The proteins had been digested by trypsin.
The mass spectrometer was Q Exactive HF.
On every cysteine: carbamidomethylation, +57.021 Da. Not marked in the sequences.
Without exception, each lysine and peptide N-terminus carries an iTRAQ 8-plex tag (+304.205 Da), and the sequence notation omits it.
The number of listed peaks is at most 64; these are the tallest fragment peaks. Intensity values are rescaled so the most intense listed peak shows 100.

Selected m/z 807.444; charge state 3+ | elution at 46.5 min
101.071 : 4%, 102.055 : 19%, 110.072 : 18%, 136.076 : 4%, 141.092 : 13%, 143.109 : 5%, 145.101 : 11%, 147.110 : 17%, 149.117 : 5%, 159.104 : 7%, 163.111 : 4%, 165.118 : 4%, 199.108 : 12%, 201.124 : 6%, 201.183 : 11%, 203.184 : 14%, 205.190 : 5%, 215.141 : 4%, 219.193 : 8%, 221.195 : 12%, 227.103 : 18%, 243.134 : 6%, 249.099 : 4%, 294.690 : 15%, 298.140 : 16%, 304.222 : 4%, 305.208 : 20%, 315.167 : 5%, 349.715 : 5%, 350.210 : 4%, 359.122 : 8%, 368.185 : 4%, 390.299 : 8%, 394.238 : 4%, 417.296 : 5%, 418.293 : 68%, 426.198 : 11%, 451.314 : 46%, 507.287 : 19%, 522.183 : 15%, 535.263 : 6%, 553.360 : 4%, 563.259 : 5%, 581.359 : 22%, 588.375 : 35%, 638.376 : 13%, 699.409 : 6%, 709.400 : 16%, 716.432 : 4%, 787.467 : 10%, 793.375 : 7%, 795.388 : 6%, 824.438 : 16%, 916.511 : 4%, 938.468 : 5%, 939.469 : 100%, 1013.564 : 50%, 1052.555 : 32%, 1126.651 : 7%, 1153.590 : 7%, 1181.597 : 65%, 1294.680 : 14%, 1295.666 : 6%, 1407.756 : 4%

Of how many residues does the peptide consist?
A total of 16 residues.

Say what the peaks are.
451.314 -> y(1), 588.375 -> y(2), 294.690 -> y(2)++, 716.432 -> y(3), 787.467 -> y(4), 394.238 -> y(4)++, 916.511 -> y(5), 1013.564 -> y(6), 507.287 -> y(6)++, 1126.651 -> y(7), 418.293 -> b(1), 581.359 -> b(2), 638.376 -> b(3), 824.438 -> b(5), 939.469 -> b(6), 1052.555 -> b(7), 1181.597 -> b(8), 1294.680 -> b(9), 1407.756 -> b(10), 699.409 -> y(3)-NH3, 350.210 -> y(3)-NH3++, 390.299 -> a(1), 553.360 -> a(2), 199.108 -> internal PE-CO, 227.103 -> internal PE, 243.134 -> internal IE, 298.140 -> internal PEA, 426.198 -> internal PEAQ, 101.071 -> imm. Q, 102.055 -> imm. E, 110.072 -> imm. H, 136.076 -> imm. Y

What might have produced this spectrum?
{"IYGADDIELLPEAQHK": "99%"}

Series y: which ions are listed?
y1, y2, y3, y4, y5, y6 and y7.

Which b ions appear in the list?
b1, b2, b3, b5, b6, b7, b8, b9 and b10.

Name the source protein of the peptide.
C-1-tetrahydrofolate synthase, cytoplasmic (MTHFD1, A0A452DNI3), residues 833 to 848 (not unique: other genes encoding it, 5).

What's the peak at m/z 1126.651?
At m/z 1126.651: y(7), corresponding to the last 7 residues (LPEAQHK), charge 1+.